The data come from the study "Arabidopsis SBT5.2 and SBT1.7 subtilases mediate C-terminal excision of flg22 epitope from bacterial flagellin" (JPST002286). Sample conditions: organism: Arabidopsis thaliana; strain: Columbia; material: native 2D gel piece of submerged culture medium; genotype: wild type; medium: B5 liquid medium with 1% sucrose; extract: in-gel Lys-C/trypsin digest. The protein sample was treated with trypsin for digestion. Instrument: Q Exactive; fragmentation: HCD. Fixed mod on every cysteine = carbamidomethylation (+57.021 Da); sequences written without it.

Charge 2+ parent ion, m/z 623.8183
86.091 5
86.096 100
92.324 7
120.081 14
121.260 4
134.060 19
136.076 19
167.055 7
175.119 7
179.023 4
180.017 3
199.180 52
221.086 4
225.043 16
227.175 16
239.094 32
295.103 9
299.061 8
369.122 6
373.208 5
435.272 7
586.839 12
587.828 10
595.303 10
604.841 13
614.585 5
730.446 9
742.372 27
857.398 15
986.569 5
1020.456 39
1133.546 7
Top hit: ILYDFCFLR, 0.99
Modifications: only the fixed ones; Share of listed intensity explained: 63%; Bonds covered: 7 of 8; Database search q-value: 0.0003; Order not fixed by the main ion series: F7-L8
Fragment matches: 175.119 -> y1; 435.272 -> y3; 595.303 -> y4; 742.372 -> y5; 857.398 -> y6; 1020.456 -> y7; 1133.546 -> y8; 227.175 -> b2; 199.180 -> a2; 86.096 -> immonium L/I; 120.081 -> immonium F; 136.076 -> immonium Y